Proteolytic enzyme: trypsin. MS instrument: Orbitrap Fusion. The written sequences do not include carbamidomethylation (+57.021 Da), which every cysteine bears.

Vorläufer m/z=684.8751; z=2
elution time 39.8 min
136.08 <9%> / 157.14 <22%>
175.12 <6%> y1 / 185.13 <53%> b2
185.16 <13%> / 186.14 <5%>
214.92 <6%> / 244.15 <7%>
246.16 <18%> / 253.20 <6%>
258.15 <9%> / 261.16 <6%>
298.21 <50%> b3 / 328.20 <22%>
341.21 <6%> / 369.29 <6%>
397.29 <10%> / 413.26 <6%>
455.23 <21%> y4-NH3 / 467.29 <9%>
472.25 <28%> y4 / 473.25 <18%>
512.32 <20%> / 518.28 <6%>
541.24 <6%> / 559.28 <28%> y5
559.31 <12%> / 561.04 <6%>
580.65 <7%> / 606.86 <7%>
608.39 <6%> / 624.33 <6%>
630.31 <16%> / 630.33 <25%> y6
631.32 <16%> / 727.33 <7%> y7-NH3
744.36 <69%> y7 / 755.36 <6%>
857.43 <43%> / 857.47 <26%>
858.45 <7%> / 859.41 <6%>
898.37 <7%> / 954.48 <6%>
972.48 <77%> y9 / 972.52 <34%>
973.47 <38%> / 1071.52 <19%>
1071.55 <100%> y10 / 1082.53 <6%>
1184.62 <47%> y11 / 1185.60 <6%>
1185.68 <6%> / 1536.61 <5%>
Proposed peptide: AIIVDLNASPEAR
Posterior probability: 99%
Modifications: none; Chemical formula: C59H101N17O20; Mass error: -3.8 ppm; Matched intensity: 50%; Cleavages seen: 8 of 12; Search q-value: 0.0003; Residues the ladder does not order: A1-I2, D5-L6, P10-A12